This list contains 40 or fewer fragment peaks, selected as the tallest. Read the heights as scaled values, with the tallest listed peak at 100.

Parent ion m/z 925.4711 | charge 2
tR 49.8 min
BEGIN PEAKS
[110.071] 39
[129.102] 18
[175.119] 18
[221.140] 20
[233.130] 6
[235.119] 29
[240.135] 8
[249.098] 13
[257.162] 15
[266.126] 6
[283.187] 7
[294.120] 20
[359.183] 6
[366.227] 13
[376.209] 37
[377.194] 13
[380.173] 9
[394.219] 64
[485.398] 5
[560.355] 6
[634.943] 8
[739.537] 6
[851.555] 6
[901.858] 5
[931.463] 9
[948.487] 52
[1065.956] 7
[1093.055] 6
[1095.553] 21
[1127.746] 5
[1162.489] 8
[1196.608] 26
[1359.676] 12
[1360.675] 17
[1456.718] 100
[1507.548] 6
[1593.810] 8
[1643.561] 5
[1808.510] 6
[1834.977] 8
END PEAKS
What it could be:
1. KQHPYTFPGGSGTVFAR (prob. 0.90)
Mods: none
Precursor mass error: +0.3 ppm
Protein match: Polypeptide N-acetylgalactosaminyltransferase 2 (GALNT2, Q10471)
Protein's organism: Homo sapiens
Measured neutral mass: 1848.928 Da
Ion assignments:
mz,ion
175.119,y1
948.487,y10
1095.553,y11
1196.608,y12
1359.676,y13
1456.718,y14
1593.810,y15
257.162,b2
394.219,b3
931.463,y10-NH3
240.135,b2-NH3
376.209,b3-H2O
377.194,b3-NH3
366.227,a3
235.119,int HP
266.126,int QH
110.071,imm H
1360.675,y13 M+1

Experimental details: The sample derives from Homo sapiens. Sample details: clinical group: histologically normal; time: adult; material: liver; extract: basic reversed-phase peptide fractionation; method: basic reversed-phase fractionation, LTQ Orbitrap Elite; fraction: 20. Proteins were cut into peptides with trypsin. Which fragmentation method? HCD.